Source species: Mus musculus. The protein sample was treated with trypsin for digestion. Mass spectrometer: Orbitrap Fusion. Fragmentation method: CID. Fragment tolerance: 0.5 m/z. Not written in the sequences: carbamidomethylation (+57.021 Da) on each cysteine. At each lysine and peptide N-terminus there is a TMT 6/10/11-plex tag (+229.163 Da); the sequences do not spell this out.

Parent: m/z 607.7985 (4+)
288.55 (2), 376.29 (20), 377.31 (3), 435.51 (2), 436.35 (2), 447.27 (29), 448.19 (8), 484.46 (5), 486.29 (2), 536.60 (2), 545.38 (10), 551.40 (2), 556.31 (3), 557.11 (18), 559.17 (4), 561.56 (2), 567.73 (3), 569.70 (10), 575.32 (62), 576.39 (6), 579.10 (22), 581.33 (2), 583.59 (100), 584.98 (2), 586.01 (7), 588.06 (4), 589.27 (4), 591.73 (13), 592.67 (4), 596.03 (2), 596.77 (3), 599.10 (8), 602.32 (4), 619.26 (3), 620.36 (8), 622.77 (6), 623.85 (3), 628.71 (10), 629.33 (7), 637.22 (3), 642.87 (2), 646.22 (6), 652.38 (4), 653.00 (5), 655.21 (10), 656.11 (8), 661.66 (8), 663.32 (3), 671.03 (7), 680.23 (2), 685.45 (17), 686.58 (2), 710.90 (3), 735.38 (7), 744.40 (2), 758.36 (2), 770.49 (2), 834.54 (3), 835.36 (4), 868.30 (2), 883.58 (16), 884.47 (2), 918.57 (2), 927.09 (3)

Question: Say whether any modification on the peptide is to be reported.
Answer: Yes, report phosphorylation on S10.

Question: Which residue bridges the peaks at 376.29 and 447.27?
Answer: Here the gap is 70.98, a match for alanine (A) with its residue mass of 71.04.

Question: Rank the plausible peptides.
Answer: EDAPPEDKES[+79.9663]ESEAK (confidence 0.90); else EDAPPEDKESES[+79.9663]EAK (confidence 0.10)
These differ only in where the modification sits.

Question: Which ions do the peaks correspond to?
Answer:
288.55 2 ?
376.29 20 y1
377.31 3 y1+i
435.51 2 ?
436.35 2 ?
447.27 29 y2
448.19 8 y2+i
484.46 5 ?
486.29 2 ?
536.60 2 ?
545.38 10 b3
551.40 2 ?
556.31 3 ?
557.11 18 ?
559.17 4 ?
561.56 2 ?
567.73 3 ?
569.70 10 ?
575.32 62 ?
576.39 6 ?
579.10 22 ?
581.33 2 ?
583.59 100 precursor-H3PO4^4
584.98 2 ?
586.01 7 ?
588.06 4 ?
589.27 4 ?
591.73 13 ?
592.67 4 ?
596.03 2 ?
596.77 3 ?
599.10 8 ?
602.32 4 ?
619.26 3 ?
620.36 8 ?
622.77 6 ?
623.85 3 ?
628.71 10 y12^3
629.33 7 ?
637.22 3 ?
642.87 2 ?
646.22 6 ?
652.38 4 ?
653.00 5 ?
655.21 10 ?
656.11 8 ?
661.66 8 ?
663.32 3 y4
671.03 7 ?
680.23 2 ?
685.45 17 ?
686.58 2 ?
710.90 3 ?
735.38 7 ?
744.40 2 ?
758.36 2 ?
770.49 2 ?
834.54 3 b11-H3PO4^2
835.36 4 ?
868.30 2 b6
883.58 16 b11^2
884.47 2 ?
918.57 2 ?
927.09 3 ?